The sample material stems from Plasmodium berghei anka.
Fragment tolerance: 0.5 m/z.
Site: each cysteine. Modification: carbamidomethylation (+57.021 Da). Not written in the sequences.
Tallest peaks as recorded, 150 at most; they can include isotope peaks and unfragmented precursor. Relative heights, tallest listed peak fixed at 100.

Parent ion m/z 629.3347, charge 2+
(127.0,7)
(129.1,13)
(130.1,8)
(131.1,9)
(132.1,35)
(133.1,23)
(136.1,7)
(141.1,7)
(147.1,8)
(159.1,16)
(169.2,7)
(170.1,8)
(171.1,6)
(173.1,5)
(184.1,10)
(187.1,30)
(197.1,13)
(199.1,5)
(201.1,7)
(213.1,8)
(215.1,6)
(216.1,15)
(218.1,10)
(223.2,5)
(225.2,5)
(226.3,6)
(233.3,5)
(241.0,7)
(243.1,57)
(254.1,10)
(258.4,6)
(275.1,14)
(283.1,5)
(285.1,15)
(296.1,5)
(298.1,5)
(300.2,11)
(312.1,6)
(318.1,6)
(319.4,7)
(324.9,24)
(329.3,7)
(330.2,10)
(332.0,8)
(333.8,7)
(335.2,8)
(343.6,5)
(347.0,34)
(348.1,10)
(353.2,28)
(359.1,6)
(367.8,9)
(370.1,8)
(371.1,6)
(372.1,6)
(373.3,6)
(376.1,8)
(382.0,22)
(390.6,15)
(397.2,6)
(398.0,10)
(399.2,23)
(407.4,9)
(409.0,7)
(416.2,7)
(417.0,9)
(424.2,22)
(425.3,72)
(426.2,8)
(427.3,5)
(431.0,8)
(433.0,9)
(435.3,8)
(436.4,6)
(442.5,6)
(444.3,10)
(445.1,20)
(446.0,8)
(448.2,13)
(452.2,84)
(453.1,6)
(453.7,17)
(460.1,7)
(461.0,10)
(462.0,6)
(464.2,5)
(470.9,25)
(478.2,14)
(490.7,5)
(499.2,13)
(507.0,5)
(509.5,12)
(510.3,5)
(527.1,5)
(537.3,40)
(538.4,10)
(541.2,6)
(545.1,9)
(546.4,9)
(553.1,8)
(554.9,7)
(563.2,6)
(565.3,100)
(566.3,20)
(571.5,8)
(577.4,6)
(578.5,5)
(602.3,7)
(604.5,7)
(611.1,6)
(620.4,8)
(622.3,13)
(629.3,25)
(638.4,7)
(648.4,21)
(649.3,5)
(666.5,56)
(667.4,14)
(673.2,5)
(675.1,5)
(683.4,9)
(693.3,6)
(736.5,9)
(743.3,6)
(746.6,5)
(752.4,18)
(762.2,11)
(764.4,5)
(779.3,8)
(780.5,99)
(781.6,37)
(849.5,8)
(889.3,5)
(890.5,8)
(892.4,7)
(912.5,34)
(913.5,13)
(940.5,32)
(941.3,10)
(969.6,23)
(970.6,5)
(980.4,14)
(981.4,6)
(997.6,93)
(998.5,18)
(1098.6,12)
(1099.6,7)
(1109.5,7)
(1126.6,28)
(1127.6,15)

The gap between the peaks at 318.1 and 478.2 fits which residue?
The interval measures 160.1 and matches cysteine (C) with carbamidomethylation, residue mass 160.0.

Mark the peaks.
129.1 a1
132.1 y1
243.1 y2-H2O
254.1 b2
300.2 y3-H2O
318.1 y3
335.2 b3-H2O
353.2 b3
435.3 b4-NH3
452.2 b4
453.1 b4 M+1
478.2 y4
565.3 b5
566.3 b5 M+1
638.4 a6
648.4 b6-H2O
666.5 b6
667.4 b6 M+1
693.3 y6
780.5 b7
781.6 b7 M+1
940.5 b8
941.3 b8 M+1
997.6 b9
998.5 b9 M+1
1109.5 b10-NH3
1126.6 b10
1127.6 b10 M+1

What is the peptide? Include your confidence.
RPVVITNCGEL (0.99)

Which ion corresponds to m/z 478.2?
Peak m/z 478.2 -> y4: the last 4 residues (CGEL), charge 1+.

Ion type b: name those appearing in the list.
b2, b3, b4, b5, b6, b7, b8, b9 and b10.

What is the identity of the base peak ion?
m/z 565.3 is labelled b5, which refers to the first 5 residues (RPVVI), charge 1+.

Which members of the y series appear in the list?
y1, y3, y4 and y6.